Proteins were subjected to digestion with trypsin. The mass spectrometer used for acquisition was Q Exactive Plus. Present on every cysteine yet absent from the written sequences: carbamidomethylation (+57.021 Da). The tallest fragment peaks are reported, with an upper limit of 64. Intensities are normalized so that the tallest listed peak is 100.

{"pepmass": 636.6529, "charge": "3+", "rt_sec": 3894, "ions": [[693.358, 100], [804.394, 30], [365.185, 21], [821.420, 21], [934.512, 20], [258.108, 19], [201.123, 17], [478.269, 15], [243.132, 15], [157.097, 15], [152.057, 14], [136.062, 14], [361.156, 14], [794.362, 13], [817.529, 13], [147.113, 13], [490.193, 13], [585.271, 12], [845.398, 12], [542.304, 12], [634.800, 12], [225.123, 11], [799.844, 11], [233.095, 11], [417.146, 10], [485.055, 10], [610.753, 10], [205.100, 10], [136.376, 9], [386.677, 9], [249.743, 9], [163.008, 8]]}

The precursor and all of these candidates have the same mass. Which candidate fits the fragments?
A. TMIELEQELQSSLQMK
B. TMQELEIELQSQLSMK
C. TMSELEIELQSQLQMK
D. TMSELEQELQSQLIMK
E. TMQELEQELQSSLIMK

B; TMQELEIELQSQLSMK. For the b and y ions, the match counts are 6 for A, 10 for B, 3 for C, 2 for D and 4 for E.

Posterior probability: 99%
Fragment ions: {"y1": 147.113, "y3": 365.185, "y4": 478.269, "y6": 693.358, "y7": 821.420, "y8": 934.512, "b2": 233.095, "b3": 361.156, "b4": 490.193, "b7": 845.398, "y7-NH3": 804.394, "b5-H2O": 585.271, "a2": 205.100, "internal LS": 201.123, "internal EL-H2O": 225.123, "internal EL": 243.132, "internal QE": 258.108}